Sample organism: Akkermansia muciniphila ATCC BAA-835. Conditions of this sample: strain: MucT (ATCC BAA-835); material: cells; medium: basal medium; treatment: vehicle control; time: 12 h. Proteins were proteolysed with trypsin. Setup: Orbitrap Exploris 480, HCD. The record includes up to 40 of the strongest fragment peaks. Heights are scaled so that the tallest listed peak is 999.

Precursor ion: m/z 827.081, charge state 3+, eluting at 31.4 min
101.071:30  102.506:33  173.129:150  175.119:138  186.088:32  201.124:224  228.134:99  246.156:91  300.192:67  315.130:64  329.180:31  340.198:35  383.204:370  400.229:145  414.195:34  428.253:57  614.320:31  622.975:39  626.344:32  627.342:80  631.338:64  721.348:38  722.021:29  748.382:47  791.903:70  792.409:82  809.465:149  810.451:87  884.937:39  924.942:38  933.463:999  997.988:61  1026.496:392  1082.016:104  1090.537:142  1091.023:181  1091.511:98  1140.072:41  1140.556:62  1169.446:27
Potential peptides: {"SLVQGEPDASSFPSGGLRATFEAR": 0.90}
Modifications: none; Calculated monoisotopic mass: 2478.2139 Da; Share of listed intensity explained: 68%; Bond coverage: 11 of 23; Source protein: Glutamine synthetase catalytic region (Amuc_1258, B2URJ8); Protein positions: 111-134
Annotated peaks:
- 101.071: immonium Q
- 173.129: a2
- 175.119: y1
- 186.088: internal-QG
- 201.124: b2
- 228.134: internal-VQ
- 246.156: y2
- 300.192: b3
- 315.130: internal-QGE
- 428.253: b4
- 614.320: b6
- 631.338: y12 2+
- 748.382: y14 2+
- 791.903: y15 2+
- 792.409: y15 2+ 13C
- 884.937: y17 2+
- 924.942: y18-NH3 2+
- 933.463: y18 2+
- 997.988: y19 2+
- 1026.496: y20 2+
- 1082.016: y21-NH3 2+
- 1090.537: y21 2+
- 1140.072: y22 2+